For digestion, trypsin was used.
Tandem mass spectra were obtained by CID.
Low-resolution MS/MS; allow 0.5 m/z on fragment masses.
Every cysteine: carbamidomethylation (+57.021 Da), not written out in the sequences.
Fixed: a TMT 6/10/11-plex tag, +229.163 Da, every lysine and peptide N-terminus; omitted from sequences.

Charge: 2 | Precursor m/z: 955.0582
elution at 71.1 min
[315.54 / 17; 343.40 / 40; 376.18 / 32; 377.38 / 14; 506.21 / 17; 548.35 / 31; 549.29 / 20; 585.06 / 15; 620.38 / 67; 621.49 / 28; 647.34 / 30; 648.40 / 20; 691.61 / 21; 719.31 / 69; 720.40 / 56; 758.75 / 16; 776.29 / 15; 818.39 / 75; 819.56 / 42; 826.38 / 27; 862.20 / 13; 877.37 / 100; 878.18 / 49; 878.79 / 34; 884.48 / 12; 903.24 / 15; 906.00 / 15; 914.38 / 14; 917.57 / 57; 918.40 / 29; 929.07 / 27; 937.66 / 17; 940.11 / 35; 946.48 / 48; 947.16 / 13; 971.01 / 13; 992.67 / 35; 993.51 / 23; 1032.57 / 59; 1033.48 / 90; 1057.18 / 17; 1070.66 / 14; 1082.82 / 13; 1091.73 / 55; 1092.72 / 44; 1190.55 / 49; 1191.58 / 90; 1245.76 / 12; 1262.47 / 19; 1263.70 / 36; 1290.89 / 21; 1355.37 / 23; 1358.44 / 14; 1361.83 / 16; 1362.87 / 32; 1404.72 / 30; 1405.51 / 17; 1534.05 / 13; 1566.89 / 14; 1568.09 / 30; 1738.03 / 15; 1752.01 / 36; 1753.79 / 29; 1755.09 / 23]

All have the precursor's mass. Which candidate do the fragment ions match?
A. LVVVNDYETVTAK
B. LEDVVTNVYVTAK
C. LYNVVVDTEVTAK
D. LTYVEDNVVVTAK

C

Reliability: very high
Peaks accounted for: 343.40 -> b1 | 376.18 -> y1 | 506.21 -> b2 | 548.35 -> y3 | 620.38 -> b3 | 621.49 -> b3 M+1 | 647.34 -> y4 | 691.61 -> a4 | 719.31 -> b4 | 776.29 -> y5 | 818.39 -> b5 | 819.56 -> b5 M+1 | 877.37 -> y6 | 878.18 -> y6 M+1 | 917.57 -> b6 | 918.40 -> b6 M+1 | 992.67 -> y7 | 993.51 -> y7 M+1 | 1032.57 -> b7 | 1091.73 -> y8 | 1092.72 -> y8 M+1 | 1190.55 -> y9 | 1245.76 -> b9-NH3 | 1262.47 -> b9 | 1361.83 -> b10 | 1534.05 -> b12 | 1566.89 -> y12